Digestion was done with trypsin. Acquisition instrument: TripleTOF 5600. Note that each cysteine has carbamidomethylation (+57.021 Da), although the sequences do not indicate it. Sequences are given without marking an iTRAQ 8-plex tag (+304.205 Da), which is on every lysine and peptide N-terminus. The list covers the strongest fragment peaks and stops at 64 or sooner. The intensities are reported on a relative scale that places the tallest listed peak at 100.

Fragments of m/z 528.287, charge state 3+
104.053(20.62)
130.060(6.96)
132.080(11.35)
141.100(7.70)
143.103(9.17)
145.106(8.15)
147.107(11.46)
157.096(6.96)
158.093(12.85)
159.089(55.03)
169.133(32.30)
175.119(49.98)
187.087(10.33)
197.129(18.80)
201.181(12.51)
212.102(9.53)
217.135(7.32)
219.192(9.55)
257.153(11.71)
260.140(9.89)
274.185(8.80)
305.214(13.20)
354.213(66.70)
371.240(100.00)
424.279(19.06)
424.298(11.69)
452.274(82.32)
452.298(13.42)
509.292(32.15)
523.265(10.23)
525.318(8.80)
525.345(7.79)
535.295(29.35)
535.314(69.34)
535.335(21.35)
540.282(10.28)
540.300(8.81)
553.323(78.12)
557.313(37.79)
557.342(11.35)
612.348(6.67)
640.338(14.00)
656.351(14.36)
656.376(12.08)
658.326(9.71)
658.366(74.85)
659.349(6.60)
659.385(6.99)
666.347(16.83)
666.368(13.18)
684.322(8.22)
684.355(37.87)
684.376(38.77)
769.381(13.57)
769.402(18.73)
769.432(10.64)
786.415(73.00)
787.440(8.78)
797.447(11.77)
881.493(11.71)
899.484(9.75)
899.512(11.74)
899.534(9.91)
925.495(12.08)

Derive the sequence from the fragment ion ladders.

The neutral mass of the precursor (m/z 528.287, 3+) is 1581.839 Da.

Take water plus a proton (19.018) as the start and read the y series from the C-terminus:
y1 175.119: +156.101 = R
y2 274.185: +99.066 = V
y3 371.240: +97.055 = P
y4 557.313: +186.073 = W
y5 658.366: +101.053 = T
y6 786.415: +128.049 = Q
y7 899.512: +113.097 = L/I
Remainder from the last y ion to MH+: 683.33 = an unresolved gap

b series, N-terminal residue first, counted from a proton (1.007):
b1 452.274: +451.267 = F with the terminal +304.21
b2 553.323: +101.049 = T
b3 684.376: +131.053 = M
b4 797.447: +113.071 = L/I
b5 925.495: +128.048 = Q

The matched sequence, FTMLQTWPVR, has a theoretical mass of 1581.864 Da. The mass differences alone cannot distinguish L from I.

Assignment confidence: 0.99
What each peak is:
175.119,y1
274.185,y2
371.240,y3
557.313,y4
658.366,y5
786.415,y6
899.512,y7
452.274,b1
553.323,b2
684.376,b3
797.447,b4
925.495,b5
158.093,y1-NH3
257.153,y2-NH3
354.213,y3-NH3
540.300,y4-NH3
640.338,y5-H2O
769.402,y6-NH3
881.493,y7-H2O
535.314,b2-H2O
666.368,b3-H2O
424.279,a1
525.345,a2
656.376,a3
169.133,internal PV-CO
197.129,internal PV
104.053,immonium M
159.089,immonium W
305.214,intact tag